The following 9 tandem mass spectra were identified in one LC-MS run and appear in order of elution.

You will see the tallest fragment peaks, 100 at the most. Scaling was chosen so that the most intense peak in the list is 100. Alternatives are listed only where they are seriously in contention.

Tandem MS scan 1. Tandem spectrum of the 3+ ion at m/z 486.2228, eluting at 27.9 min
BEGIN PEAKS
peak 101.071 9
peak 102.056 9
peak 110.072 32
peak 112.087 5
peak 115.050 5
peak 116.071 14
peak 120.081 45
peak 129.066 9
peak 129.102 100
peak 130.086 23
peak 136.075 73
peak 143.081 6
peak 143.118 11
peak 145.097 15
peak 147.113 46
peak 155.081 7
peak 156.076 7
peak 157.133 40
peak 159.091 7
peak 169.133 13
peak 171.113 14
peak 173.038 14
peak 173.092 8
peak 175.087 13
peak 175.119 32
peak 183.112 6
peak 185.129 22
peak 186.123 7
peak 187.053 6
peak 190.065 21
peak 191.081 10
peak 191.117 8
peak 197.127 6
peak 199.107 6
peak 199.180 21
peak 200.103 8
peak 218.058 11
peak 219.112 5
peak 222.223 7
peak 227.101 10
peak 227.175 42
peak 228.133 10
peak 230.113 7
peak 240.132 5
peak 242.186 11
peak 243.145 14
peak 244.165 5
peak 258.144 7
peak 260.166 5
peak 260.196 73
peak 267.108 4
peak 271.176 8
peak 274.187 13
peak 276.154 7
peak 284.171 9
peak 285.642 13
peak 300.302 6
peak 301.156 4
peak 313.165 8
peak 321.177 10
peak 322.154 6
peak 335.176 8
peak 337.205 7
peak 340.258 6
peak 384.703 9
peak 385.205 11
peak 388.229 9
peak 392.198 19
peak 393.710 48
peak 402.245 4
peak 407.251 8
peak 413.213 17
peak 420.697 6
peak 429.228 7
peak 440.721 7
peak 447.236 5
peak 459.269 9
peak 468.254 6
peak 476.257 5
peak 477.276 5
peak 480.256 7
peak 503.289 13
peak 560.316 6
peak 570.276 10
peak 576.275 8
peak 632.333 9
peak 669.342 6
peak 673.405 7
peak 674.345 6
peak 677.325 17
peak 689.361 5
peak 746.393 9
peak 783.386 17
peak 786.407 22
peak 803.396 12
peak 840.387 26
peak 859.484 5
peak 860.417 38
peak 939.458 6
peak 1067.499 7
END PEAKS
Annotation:
y1+ 147.113
y2+ 276.154
y3+ 413.213
y4+ 576.275
y5+ 677.325
y6+ 840.387
y6++ 420.697
y7+ 939.458
b2+ 218.058
y1-H2O+ 129.102
y1-NH3+ 130.086
y2-H2O+ 258.144
a2+ 190.065
int AGA 200.103
int GAV 228.133
int TAG 230.113
imm. E 102.056
imm. H 110.072
imm. Y 136.075
Matches: {"NCTAGAVYTYHEK": "99%"}
Likely also present: IAPELYHK [z=2] - b2+ 185.129, y2+ 284.171, y3+ 447.236, y4+ 560.316, y5+ 689.361, y6+ 786.407

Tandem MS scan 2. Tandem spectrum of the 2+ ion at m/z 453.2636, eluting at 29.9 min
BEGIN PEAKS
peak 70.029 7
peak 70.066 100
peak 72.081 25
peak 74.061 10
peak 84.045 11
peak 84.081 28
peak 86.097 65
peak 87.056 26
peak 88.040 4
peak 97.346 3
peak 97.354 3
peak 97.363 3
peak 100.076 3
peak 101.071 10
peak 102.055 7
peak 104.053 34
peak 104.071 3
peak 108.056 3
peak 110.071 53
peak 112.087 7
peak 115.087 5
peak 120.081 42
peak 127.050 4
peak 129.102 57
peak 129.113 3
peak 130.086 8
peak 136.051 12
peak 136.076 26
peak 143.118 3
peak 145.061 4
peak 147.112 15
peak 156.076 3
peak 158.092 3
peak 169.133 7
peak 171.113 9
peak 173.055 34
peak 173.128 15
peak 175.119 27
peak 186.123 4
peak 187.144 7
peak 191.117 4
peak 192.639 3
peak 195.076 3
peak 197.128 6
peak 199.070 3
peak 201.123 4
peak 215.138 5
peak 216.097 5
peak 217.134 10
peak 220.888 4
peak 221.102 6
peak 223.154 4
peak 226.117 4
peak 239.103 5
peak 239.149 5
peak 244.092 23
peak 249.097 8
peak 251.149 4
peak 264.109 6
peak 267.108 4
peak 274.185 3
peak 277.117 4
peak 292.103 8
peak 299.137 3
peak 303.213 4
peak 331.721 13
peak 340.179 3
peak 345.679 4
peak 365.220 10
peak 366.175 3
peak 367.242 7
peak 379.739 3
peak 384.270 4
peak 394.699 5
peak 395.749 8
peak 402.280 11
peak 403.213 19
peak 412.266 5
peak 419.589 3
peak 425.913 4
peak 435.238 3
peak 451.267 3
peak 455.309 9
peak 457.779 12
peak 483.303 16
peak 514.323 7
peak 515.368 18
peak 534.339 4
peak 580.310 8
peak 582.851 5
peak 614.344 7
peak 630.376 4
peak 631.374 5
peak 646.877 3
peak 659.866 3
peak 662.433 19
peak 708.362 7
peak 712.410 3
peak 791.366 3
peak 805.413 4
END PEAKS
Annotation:
y1+ 147.112
y2+ 303.213
y3+ 402.280
y4+ 515.368
y5+ 662.433
y5++ 331.721
y6++ 367.242
y7++ 395.749
b2+ 173.055
b3+ 244.092
y1-H2O+ 129.102
y1-NH3+ 130.086
y3-H2O+ 384.270
a1+ 88.040
a2+ 145.061
a3+ 216.097
imm. V 72.081
imm. K-NH3 84.081
imm. L/I 86.097
imm. R-NH3 112.087
imm. F 120.081
imm. R 129.113
Matches: {"DGAFLVRK": "99%"}

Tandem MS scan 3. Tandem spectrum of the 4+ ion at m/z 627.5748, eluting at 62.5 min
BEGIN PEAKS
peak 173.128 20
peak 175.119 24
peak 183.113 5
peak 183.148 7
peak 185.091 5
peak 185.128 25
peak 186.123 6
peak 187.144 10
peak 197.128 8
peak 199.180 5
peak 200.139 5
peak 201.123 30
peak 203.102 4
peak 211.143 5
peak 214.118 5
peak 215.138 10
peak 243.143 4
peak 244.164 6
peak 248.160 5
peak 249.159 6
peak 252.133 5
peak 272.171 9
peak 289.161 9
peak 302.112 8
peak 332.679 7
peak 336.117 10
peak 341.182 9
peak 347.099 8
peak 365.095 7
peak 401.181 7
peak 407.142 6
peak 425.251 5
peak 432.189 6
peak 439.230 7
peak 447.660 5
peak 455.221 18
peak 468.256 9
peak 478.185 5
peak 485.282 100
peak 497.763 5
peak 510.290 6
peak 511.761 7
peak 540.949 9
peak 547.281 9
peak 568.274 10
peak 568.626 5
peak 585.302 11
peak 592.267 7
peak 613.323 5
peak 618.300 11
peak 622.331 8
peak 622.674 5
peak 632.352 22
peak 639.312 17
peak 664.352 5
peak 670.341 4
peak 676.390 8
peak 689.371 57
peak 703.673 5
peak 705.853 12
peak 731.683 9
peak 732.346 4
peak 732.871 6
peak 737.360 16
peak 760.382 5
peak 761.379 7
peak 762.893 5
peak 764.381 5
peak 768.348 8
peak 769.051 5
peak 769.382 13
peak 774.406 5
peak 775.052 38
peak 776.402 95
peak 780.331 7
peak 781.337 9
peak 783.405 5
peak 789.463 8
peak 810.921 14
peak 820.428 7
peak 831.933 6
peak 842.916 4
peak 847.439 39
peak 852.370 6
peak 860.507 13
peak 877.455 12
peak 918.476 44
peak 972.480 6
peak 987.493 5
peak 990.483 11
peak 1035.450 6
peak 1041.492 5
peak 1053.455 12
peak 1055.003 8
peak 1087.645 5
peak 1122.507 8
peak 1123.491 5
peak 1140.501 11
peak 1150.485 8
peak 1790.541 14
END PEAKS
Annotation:
y1+ 175.119
y3+ 439.230
y4+ 568.274
y5+ 639.312
y6+ 768.348
y12++ 761.379
y16++ 990.483
y17++ 1055.003
y17+++ 703.673
y18+++ 737.360
y19+++ 775.052
b2+ 185.128
b5-H2O+ 510.290
Matches: {"AILTESENKLRDLQQEAETYR": "99%"}

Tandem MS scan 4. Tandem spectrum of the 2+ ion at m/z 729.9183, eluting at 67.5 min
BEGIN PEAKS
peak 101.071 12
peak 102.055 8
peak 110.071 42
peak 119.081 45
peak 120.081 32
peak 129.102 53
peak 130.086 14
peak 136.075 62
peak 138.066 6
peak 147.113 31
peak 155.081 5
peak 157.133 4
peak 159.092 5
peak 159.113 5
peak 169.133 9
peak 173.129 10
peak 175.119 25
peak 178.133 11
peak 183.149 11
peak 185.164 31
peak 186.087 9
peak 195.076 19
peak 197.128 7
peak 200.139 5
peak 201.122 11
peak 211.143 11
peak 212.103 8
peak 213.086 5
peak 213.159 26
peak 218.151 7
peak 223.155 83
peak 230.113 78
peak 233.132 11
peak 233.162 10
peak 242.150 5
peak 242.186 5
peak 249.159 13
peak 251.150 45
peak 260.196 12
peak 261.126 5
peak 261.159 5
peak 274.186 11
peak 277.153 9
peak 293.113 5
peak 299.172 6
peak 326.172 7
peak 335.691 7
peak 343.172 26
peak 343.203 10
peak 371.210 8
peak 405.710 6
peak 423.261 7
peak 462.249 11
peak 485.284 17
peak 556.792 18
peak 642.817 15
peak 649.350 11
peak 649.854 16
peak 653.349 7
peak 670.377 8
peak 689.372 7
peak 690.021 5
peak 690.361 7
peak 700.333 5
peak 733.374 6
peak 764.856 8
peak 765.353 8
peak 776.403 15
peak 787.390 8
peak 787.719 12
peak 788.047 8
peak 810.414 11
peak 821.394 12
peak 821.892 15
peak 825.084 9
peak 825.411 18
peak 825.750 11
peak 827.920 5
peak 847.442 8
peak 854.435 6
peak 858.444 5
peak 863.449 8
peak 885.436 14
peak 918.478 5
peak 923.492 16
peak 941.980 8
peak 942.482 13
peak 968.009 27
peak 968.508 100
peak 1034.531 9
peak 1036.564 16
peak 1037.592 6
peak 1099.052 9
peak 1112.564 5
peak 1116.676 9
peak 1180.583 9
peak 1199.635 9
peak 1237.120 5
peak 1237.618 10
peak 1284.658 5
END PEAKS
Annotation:
y1+ 147.113
y2+ 260.196
y3+ 423.261
y10+ 1116.676
b3+ 343.172
b8+ 810.414
b8++ 405.710
b9+ 923.492
b9++ 462.249
b10+ 1036.564
b11+ 1199.635
y1-H2O+ 129.102
y1-NH3+ 130.086
y2-H2O+ 242.186
imm. E 102.055
imm. Y 136.075
Matches: {"RADPEAGLLLYLK": "99%"}

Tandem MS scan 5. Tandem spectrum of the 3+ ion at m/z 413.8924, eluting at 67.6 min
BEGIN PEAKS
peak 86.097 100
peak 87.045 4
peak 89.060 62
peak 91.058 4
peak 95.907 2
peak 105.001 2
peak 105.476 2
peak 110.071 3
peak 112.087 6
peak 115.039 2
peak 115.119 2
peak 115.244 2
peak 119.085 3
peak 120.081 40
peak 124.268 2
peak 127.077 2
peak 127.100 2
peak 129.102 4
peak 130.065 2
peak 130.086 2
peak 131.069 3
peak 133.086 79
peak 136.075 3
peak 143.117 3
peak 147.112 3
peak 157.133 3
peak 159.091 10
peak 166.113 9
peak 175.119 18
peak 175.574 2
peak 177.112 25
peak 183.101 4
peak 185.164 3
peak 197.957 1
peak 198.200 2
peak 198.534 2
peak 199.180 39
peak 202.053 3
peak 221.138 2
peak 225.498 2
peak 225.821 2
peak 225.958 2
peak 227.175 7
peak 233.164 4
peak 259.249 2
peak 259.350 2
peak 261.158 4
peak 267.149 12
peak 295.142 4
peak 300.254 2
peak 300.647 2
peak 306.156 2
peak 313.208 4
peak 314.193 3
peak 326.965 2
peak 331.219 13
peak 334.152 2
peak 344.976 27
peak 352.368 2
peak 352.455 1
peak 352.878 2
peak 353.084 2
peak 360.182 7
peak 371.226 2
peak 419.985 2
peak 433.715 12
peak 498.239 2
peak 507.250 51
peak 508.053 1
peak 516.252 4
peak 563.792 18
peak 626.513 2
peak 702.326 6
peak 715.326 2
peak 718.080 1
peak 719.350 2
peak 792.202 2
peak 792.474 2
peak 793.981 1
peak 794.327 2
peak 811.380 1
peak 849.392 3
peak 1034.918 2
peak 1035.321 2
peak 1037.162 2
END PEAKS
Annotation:
y1+ 175.119
y2+ 331.219
y2++ 166.113
y5+ 719.350
y5++ 360.182
y6++ 433.715
y7++ 507.250
y8++ 563.792
b2+ 227.175
y2-H2O+ 313.208
y2-NH3+ 314.193
y4-NH3+ 516.252
y5-NH3+ 702.326
y6-NH3+ 849.392
a2+ 199.180
int LF-CO 233.164
int LF 261.158
int FF-CO 267.149
int FF 295.142
int FW 334.152
imm. L/I 86.097
imm. R-NH3 112.087
imm. F 120.081
imm. W 159.091
Matches: {"LLFFWSDRR": "99%"}

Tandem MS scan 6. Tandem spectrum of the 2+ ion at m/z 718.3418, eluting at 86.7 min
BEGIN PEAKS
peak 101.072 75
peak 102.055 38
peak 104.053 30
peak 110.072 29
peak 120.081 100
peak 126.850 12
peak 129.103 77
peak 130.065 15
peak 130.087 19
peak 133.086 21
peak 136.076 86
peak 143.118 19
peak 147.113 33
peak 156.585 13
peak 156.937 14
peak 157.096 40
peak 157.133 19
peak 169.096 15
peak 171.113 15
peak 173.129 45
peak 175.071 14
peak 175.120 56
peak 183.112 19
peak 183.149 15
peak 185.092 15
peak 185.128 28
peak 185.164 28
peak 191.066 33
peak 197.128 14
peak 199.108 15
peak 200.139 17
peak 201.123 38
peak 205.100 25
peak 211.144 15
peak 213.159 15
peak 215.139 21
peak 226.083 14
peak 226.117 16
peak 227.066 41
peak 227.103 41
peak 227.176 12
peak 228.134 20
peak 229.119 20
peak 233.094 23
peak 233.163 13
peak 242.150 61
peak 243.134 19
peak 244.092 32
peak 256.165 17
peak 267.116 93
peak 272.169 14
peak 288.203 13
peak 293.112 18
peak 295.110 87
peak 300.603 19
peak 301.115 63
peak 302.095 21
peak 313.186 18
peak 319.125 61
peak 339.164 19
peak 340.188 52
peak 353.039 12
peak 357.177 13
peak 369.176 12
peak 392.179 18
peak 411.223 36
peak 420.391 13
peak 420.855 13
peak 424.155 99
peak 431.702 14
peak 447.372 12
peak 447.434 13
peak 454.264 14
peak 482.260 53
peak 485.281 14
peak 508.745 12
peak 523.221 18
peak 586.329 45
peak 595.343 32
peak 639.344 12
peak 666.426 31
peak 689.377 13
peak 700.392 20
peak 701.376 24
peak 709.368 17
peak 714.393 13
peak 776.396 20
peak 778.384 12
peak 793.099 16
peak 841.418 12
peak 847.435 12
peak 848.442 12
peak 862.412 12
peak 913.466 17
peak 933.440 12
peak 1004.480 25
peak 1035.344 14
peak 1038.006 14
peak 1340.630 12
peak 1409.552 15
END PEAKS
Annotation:
y2+ 191.066
y3+ 319.125
y9+ 913.466
b2+ 295.110
b3+ 424.155
b4+ 523.221
b7+ 862.412
b8+ 933.440
b9+ 1004.480
y3-H2O+ 301.115
y3-NH3+ 302.095
a2+ 267.116
int LAA 256.165
int AIQ 313.186
int PEL 340.188
int IQD 357.177
int YEV 392.179
int PELA 411.223
int PELAA 482.260
int PELAAI 595.343
imm. Q 101.072
imm. E 102.055
imm. M 104.053
imm. Y 136.076
Matches: {"MYEVPELAAIQDG": "99%"}

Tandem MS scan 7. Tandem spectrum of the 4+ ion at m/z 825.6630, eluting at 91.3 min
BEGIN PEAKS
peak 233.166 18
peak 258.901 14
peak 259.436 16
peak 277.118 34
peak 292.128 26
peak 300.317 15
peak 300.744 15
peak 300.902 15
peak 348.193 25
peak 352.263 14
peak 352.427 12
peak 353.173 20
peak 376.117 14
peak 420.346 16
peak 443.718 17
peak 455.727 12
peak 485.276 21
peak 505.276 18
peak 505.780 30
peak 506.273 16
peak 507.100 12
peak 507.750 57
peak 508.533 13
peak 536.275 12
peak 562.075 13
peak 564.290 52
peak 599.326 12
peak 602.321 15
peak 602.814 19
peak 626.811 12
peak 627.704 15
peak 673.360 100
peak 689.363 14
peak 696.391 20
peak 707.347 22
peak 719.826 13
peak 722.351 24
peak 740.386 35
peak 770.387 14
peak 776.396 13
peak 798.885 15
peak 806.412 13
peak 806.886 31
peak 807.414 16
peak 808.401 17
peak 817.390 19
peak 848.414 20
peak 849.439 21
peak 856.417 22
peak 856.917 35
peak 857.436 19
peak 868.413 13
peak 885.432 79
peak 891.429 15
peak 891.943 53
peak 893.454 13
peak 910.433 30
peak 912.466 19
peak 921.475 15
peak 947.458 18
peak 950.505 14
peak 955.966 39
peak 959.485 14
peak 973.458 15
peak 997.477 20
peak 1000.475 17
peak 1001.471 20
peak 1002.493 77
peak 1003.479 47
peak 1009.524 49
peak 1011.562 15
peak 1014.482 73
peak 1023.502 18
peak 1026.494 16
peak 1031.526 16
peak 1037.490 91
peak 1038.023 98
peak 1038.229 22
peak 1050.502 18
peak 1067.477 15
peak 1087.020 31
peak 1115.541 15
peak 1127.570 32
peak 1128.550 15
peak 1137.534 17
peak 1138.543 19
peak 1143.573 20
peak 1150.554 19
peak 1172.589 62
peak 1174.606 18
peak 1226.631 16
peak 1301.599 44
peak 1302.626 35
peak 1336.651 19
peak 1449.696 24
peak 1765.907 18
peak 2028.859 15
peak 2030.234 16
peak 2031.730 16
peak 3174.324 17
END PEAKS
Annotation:
y6+ 673.360
y8+ 885.432
y9+ 1000.475
y10+ 1137.534
y12++ 707.347
y14++ 806.886
y15++ 856.417
y16++ 891.943
y17++ 955.966
y18++ 1037.490
y19++ 1087.020
y20++ 1143.573
b3+ 376.117
b8++ 443.718
b9+ 1014.482
b9++ 507.750
b10+ 1127.570
b10++ 564.290
b11+ 1226.631
y7-H2O+ 770.387
y17-NH3++ 947.458
b8-H2O+ 868.413
b9-NH3+ 997.477
int ALY 348.193
y15++ M+1 856.917
y9+ M+1 1001.471
y10+ M+1 1138.543
Matches: {"(+42.01)-M(+15.99)EGAKPTLQLVYQAVQALYHDPDPSGKER": "99%"}

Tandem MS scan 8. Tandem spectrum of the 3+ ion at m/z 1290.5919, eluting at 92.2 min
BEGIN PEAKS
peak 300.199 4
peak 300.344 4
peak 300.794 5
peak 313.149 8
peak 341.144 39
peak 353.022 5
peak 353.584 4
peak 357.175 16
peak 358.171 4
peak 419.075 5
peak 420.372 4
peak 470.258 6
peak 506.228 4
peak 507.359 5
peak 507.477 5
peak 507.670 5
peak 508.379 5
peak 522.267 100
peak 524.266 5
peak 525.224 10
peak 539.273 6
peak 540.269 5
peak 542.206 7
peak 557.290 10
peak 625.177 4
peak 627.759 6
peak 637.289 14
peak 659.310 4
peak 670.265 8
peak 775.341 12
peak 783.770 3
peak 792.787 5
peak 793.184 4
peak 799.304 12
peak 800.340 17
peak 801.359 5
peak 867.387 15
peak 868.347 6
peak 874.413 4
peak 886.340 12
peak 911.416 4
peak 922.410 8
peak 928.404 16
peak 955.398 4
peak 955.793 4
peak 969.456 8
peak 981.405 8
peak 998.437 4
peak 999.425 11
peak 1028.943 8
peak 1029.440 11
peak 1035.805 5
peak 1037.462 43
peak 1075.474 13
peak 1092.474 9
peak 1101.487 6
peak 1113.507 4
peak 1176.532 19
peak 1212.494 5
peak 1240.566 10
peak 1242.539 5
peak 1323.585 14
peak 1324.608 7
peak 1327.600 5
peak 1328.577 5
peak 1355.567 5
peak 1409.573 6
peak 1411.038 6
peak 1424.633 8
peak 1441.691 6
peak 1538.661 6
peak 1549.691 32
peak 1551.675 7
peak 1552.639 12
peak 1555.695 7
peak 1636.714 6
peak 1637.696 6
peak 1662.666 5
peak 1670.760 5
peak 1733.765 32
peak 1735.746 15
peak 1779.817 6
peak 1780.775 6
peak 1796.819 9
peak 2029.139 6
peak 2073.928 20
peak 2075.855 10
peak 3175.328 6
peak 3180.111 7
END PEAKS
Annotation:
y4+ 522.267
y5+ 637.289
y6+ 800.340
y7+ 928.404
y8+ 1075.474
y9+ 1176.532
y10+ 1323.585
y12+ 1549.691
y12++ 775.341
y13+ 1636.714
y14+ 1733.765
y14++ 867.387
y17+ 2073.928
y17++ 1037.462
y18++ 1101.487
b3+ 357.175
b4+ 470.258
b5+ 557.290
b9+ 969.456
b12+ 1355.567
b14+ 1555.695
b16+ 1796.819
y15-H2O++ 922.410
y17-NH3++ 1028.943
y18-H2O++ 1092.474
b5-H2O+ 539.273
b5-NH3+ 540.269
b13-H2O+ 1424.633
b14-NH3+ 1538.661
b16-NH3+ 1779.817
a12+ 1327.600
int QPS 313.149
int QPD 341.144
int PDQPS 525.224
int PEGEE 542.206
int PEGEEQ 670.265
y17-NH3++ M+1 1029.440
Matches: {"NLELSPEGEEQESLLQPDQPSPEFTFQYDPSYR": "99%"}

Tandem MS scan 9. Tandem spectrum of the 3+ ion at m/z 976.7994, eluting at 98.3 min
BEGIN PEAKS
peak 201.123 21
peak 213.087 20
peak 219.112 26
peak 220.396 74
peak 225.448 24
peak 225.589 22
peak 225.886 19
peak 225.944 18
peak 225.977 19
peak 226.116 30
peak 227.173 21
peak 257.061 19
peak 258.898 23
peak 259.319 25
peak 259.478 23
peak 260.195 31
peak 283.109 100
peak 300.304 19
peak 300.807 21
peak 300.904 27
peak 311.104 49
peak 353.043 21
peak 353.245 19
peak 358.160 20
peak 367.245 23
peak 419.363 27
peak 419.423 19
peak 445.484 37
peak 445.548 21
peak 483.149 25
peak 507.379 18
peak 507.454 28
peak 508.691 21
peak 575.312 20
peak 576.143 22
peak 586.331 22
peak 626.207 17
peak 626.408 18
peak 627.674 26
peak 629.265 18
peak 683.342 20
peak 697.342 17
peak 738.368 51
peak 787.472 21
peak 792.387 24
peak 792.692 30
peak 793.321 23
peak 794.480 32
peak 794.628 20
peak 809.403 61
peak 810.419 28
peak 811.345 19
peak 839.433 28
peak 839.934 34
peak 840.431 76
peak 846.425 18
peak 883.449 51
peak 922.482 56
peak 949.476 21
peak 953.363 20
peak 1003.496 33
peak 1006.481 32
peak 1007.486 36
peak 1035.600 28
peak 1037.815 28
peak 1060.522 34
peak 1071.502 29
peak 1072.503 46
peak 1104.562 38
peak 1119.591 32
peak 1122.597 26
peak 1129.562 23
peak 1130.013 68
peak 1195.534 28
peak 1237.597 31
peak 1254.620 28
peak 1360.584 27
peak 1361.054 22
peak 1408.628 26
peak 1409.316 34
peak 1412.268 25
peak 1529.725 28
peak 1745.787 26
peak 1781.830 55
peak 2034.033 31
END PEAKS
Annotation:
y5+ 575.312
y6+ 738.368
y7+ 809.403
y8+ 922.482
y10+ 1122.597
y13+ 1529.725
y15+ 1745.787
y17++ 1003.496
b2+ 311.104
b4+ 483.149
y7-NH3+ 792.387
b9-CH4SO+ 1006.481
a2+ 283.109
b9-CH4SO+ M+1 1007.486
Matches: {"M(+15.99)YGDLDVLFLTDEYDTVLAYENKGK": "90%"}

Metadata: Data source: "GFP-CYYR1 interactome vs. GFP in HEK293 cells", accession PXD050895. organism=Homo sapiens. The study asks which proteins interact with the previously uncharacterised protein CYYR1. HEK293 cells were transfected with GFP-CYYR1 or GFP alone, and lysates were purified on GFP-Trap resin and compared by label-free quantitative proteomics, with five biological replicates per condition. Proteins were subjected to digestion with trypsin. Instrument used: Q Exactive HF-X. Fragmentation used: HCD.